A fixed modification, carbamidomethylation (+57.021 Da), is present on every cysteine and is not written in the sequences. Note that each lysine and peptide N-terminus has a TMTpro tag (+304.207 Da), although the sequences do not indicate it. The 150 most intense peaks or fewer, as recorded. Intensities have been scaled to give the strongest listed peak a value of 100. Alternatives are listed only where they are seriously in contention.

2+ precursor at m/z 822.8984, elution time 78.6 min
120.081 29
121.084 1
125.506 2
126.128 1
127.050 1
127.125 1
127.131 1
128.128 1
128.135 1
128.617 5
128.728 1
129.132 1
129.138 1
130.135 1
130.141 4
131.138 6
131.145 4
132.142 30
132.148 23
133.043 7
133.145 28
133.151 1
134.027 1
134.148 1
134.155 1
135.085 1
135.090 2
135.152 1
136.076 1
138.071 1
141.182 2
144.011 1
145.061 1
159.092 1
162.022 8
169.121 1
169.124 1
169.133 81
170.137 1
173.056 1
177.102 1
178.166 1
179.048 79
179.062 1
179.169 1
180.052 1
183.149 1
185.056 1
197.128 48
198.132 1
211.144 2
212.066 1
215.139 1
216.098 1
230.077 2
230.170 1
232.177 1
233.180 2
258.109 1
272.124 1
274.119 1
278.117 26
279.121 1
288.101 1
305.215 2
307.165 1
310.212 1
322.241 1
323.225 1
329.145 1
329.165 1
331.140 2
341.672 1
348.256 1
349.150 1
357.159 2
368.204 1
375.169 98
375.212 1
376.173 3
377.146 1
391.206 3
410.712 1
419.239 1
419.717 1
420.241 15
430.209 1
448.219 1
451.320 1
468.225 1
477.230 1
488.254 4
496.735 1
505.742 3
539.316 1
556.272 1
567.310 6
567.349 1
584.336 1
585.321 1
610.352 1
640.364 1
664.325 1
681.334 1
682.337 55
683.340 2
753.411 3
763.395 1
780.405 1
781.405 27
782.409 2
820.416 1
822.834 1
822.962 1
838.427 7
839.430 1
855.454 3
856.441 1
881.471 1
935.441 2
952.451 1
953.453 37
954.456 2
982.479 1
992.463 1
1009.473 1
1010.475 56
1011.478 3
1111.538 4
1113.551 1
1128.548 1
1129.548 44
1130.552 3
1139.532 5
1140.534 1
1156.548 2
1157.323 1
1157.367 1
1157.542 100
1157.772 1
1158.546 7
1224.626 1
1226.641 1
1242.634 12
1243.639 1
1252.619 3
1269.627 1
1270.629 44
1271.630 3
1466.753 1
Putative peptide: DFDVGDGFIPVC
Estimated probability: 99%
Alternatives: none
Modifications: only the fixed ones | Calculated monoisotopic mass: 1643.7826 Da | Bonds covered: 11 of 11 | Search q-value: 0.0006 | Protein: Ryanodine receptor 2 (Ryr2, E9Q401) | Organism: Mus musculus | Stretches of unproven order: none
Interpreted peaks:
179.048	y1
278.117	y2
375.169	y3
488.254	y4
420.241	b1
567.310	b2
682.337	b3
781.405	b4
838.427	b5
953.453	b6
1010.475	b7
1157.542	b8
1270.629	b9
1466.753	b11
357.159	y3-H2O
664.325	b3-H2O
763.395	b4-H2O
820.416	b5-H2O
935.441	b6-H2O
992.463	b7-H2O
1139.532	b8-H2O
1252.619	b9-H2O
539.316	a2
753.411	a4
982.479	a7
1129.548	a8
1242.634	a9
145.061	internal GD-CO
169.133	internal PV-CO
173.056	internal GD
183.149	internal IP-CO
197.128	internal PV
211.144	internal IP
230.077	internal GDG
272.124	internal DVG
310.212	internal IPV
329.145	internal VGDG
377.146	internal GDGF
120.081	imm F
133.043	imm C(cam)
305.215	tag ion
126.128	tag reporter
127.125	tag reporter
127.131	tag reporter
128.128	tag reporter
128.135	tag reporter
129.132	tag reporter
129.138	tag reporter
130.135	tag reporter
130.141	tag reporter
131.138	tag reporter
131.145	tag reporter
132.142	tag reporter
132.148	tag reporter
133.145	tag reporter
133.151	tag reporter
134.148	tag reporter
134.155	tag reporter
135.152	tag reporter
121.084	imm F iso1
170.137	internal PV-CO iso1
180.052	y1 iso1
198.132	internal PV iso1
279.121	y2 iso1
376.173	y3 iso1
683.340	b3 iso1
782.409	b4 iso1
839.430	b5 iso1
954.456	b6 iso1
1011.478	b7 iso1
1130.552	a8 iso1
1140.534	b8-H2O iso1
1158.546	b8 iso1
1243.639	a9 iso1
1271.630	b9 iso1

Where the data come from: organism=Mus musculus. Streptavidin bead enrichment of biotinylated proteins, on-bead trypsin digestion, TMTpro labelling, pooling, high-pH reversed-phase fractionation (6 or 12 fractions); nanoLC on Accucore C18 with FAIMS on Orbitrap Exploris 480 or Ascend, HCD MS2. Conditions of this sample: extract: streptavidin-enriched biotinylated proteins; fraction: fraction 4. Enzyme used for proteolysis: trypsin. Fragmentation technique: HCD.